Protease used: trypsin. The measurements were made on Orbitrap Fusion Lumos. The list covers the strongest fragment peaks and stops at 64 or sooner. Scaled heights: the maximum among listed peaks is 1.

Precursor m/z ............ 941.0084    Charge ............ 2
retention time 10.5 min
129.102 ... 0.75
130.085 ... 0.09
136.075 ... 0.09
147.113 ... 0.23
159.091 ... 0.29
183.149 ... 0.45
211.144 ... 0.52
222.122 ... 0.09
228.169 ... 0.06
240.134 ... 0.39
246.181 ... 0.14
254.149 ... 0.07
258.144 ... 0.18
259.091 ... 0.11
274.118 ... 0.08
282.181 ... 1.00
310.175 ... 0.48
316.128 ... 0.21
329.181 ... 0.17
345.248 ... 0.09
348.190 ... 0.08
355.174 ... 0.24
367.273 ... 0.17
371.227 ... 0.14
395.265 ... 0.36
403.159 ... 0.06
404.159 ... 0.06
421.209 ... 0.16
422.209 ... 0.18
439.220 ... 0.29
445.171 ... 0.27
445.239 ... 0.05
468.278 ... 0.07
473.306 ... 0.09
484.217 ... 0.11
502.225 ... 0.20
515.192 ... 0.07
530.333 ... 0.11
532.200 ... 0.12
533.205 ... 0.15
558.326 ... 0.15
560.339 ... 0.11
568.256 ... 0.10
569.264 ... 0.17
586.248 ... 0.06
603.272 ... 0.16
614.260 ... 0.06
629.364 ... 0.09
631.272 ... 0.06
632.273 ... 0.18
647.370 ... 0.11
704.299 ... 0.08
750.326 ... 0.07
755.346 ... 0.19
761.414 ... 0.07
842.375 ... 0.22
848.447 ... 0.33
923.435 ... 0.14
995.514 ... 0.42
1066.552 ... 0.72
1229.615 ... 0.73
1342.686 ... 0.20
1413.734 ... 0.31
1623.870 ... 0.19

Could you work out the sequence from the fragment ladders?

The 2+ precursor at m/z 941.0084 corresponds to a neutral mass of 1880.002 Da.

y series from the C-terminal end, starting value H2O + H+ (19.018):
y1 147.113: +128.095 = K
y2 246.181: +99.068 = V
y3 345.248: +99.067 = V
y4 473.306: +128.058 = Q
y5 560.339: +87.033 = S
y6 647.370: +87.031 = S
y7 761.414: +114.044 = N
y8 848.447: +87.033 = S
y9 995.514: +147.067 = F
y10 1066.552: +71.038 = A
y11 1229.615: +163.063 = Y
y12 1342.686: +113.071 = L/I
y13 1413.734: +71.048 = A
y15 1623.870: +210.136 = maybe L/I + P; order not shown
Taking the last y ion from MH+ leaves 257.14 = maybe E + K, or R + T; order not shown

b series, N-terminal residue first, counted from a proton (1.007):
b2 258.144: +257.137 = maybe E + K, or R + T; order not shown
b4 468.278: +210.134 = maybe L/I + P; order not shown

Reading, N- to C-terminus: <257.137><210.134>ALYAFSNSSQVVK (unresolved stretches are given as masses). Leu and Ile weigh the same, so both are written L.

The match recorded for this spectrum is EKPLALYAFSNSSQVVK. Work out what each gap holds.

- EK: calculated 257.138, observed 257.137
- PL: calculated 210.137, observed 210.134
Its calculated mass is 1880.004 Da, and the precursor gives 1880.002.

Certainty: high, 99%
Ion assignments: 129.102 -> y1-H2O, 130.085 -> y1-NH3, 136.075 -> imm(Y), 147.113 -> y1, 228.169 -> y2-H2O, 240.134 -> b2-H2O, 246.181 -> y2, 258.144 -> b2, 282.181 -> int. PLA, 345.248 -> y3, 348.190 -> int. ALY, 395.265 -> int. PLAL, 468.278 -> b4, 473.306 -> y4, 558.326 -> int. PLALY, 560.339 -> y5, 629.364 -> y6-H2O, 647.370 -> y6, 761.414 -> y7, 848.447 -> y8, 995.514 -> y9, 1066.552 -> y10, 1229.615 -> y11, 1342.686 -> y12, 1413.734 -> y13, 1623.870 -> y15